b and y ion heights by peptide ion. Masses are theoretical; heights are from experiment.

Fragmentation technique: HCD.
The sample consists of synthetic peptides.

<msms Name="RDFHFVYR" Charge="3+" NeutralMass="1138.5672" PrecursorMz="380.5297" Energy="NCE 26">
<productMz>175.119 272.135 278.635 292.663 338.182 352.169 361.193 401.703 419.204 434.727 437.251 492.240 556.263 584.319 703.331 721.378</productMz>
<I>17 51 42 4 41 12 20 3 63 13 76 2 57 100 2 3</I>
<ion>"y1" "b2" "b4^2" "y4^2" "y2" "b5^2" "y5^2" "b6^2" "b3" "y6^2" "y3" "y7^2" "b4" "y4" "b5" "y5"</ion>
</msms>

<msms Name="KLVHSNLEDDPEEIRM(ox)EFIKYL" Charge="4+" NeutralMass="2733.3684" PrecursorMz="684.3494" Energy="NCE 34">
<productMz>132.102 239.660 242.186 283.176 295.165 340.198 341.255 342.210 396.740 423.260 453.244 461.261 478.314 518.775 528.609 565.346 576.288 614.842 624.815 679.389 743.884 792.411 810.399 849.924 888.450 907.438 921.515 971.959 1026.489 1036.542 1100.023 1151.569 1156.565</productMz>
<I>22 9 35 13 100 48 17 9 43 61 13 26 43 17 22 9 30 4 4 30 13 35 9 9 4 13 9 9 9 9 13 26 9</I>
<ion>"y1" "b4^2" "b2" "b5^2" "y2" "b6^2" "b3" "y5^2" "b7^2" "y3" "y10^3" "b8^2" "b4" "b9^2" "y12^3" "b5" "b10^2" "y9^2" "b11^2" "b6" "y11^2" "y12^2" "b14^2" "y13^2" "b15^2" "y14^2" "b8" "y15^2" "b17^2" "b9" "b18^2" "b10" "b19^2"</ion>
</msms>

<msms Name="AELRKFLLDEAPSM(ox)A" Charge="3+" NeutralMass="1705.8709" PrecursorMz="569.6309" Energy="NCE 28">
<productMz>201.087 237.090 324.122 421.175 429.763 470.272 486.305 543.819 598.367 608.340 643.859 692.385 735.901 745.436 809.419 858.520 971.604 1086.631 1286.710</productMz>
<I>9 20 3 8 5 2 8 15 2 14 100 8 49 2 9 3 2 3 3</I>
<ion>"b2" "y2" "y3" "y4" "b7^2" "b4" "b8^2" "b9^2" "b5" "b10^2" "b11^2" "b12^2" "b13^2" "b6" "b14^2" "b7" "b8" "b9" "b11"</ion>
</msms>

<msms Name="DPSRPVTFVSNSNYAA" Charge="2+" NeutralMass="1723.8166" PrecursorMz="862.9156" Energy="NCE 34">
<productMz>161.092 213.087 300.119 324.155 450.732 456.220 500.267 543.783 600.804 644.320 652.341 753.389 782.873 900.457 999.526 1086.558 1200.601 1269.611 1287.633 1401.676</productMz>
<I>29 11 4 18 46 52 33 14 6 44 46 45 27 84 100 37 17 8 18 17</I>
<ion>"y2" "b2" "b3" "y3" "b8^2" "b4" "b9^2" "b10^2" "b11^2" "b12^2" "b6" "b7" "b14^2" "b8" "b9" "b10" "b11" "y12" "b12" "b13"</ion>
</msms>

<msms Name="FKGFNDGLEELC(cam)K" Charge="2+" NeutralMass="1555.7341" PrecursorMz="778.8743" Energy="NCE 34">
<productMz>147.113 276.171 307.143 333.192 420.228 480.261 549.270 594.303 678.313 705.340 709.330 791.397 848.418 879.436 963.445 1008.479 1077.488 1137.521 1224.557 1250.605 1281.578</productMz>
<I>23 39 100 21 41 5 36 2 25 33 8 8 49 7 22 11 22 13 14 7 73</I>
<ion>"y1" "b2" "y2" "b3" "y3" "b4" "y4" "b5" "y5" "y12^2" "b6" "y6" "y7" "b8" "y8" "b9" "y9" "b10" "y10" "b11" "y11"</ion>
</msms>

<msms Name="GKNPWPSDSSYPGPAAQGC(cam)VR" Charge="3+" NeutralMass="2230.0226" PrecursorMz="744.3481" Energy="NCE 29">
<productMz>175.119 186.124 429.716 434.218 458.227 491.239 506.753 583.299 588.285 610.273 619.298 690.335 761.372 824.873 858.425 882.410 915.447 1012.499 1056.474 1175.563 1219.538 1373.612</productMz>
<I>4 7 43 1 8 17 100 9 9 2 17 31 14 6 31 2 35 78 8 3 19 4</I>
<ion>"y1" "b2" "y8^2" "y3" "y9^2" "y4" "y10^2" "b5" "y11^2" "b11^2" "y5" "y6" "y7" "y16^2" "y8" "b8" "y9" "y10" "b10" "y11" "b11" "b13"</ion>
</msms>

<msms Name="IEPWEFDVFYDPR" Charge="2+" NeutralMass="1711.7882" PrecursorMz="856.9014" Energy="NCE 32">
<productMz>175.119 243.134 272.172 340.187 387.199 550.262 697.330 735.838 796.399 911.426 1058.494 1187.537 1373.616 1470.669</productMz>
<I>10 8 100 1 2 3 8 11 16 17 36 46 17 16</I>
<ion>"y1" "b2" "y2" "b3" "y3" "y4" "y5" "y11^2" "y6" "y7" "y8" "y9" "y10" "y11"</ion>
</msms>

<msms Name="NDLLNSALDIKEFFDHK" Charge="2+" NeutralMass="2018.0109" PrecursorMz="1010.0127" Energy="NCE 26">
<productMz>230.077 284.172 343.161 399.199 456.245 546.267 657.320 693.336 782.394 822.378 838.936 841.441 895.478 936.960 950.473 956.468 1063.557 1178.584 1291.668 1326.690 1362.705 1449.737 1473.758 1563.780 1620.827 1676.864 1735.854</productMz>
<I>27 87 100 19 22 10 16 28 39 19 37 13 75 43 40 21 46 57 55 9 45 49 15 76 12 21 85</I>
<ion>"b2" "y2" "b3" "y3" "b4" "y4" "b6" "y5" "y13^2" "y6" "y14^2" "b8" "y15^2" "b16^2" "y7" "b9" "y8" "y9" "y10" "b12" "y11" "y12" "b13" "y13" "b14" "y14" "b15"</ion>
</msms>

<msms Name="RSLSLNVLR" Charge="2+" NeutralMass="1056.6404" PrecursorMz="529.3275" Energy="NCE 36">
<productMz>175.119 244.140 288.203 336.195 357.224 385.730 387.271 442.272 444.257 501.314 557.341 614.398 671.383 701.430 770.452 814.515 883.536 901.547</productMz>
<I>100 2 6 4 4 3 4 1 10 7 18 8 64 21 46 24 31 60</I>
<ion>"y1" "b2" "y2" "b6^2" "b3" "b7^2" "y3" "b8^2" "b4" "y4" "b5" "y5" "b6" "y6" "b7" "y7" "b8" "y8"</ion>
</msms>

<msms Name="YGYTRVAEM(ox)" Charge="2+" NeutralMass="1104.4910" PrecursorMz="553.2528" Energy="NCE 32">
<productMz>166.053 221.092 295.096 321.156 366.133 384.155 406.208 443.210 465.201 470.730 485.203 621.302 641.304 722.350 740.373 811.410 885.413 940.452 942.435</productMz>
<I>99 47 13 2 9 4 1 3 3 1 1 19 30 66 13 35 50 47 100</I>
<ion>"y1" "b2" "y2" "b5^2" "y3" "b3" "b7^2" "y7^2" "y4" "b8^2" "b4" "y5" "b5" "y6" "b6" "b7" "y7" "b8" "y8"</ion>
</msms>

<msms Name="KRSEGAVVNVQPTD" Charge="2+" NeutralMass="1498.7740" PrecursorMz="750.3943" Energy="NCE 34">
<productMz>134.045 235.092 285.203 332.145 364.706 414.240 460.204 471.262 501.278 520.796 584.825 629.337 728.405 827.473 941.516 1040.585 1168.643</productMz>
<I>1 38 2 100 6 7 3 24 5 10 6 7 19 19 26 18 63</I>
<ion>"y1" "y2" "b2" "y3" "b7^2" "b8^2" "y4" "b9^2" "b4" "b10^2" "b11^2" "b6" "b7" "b8" "b9" "b10" "b11"</ion>
</msms>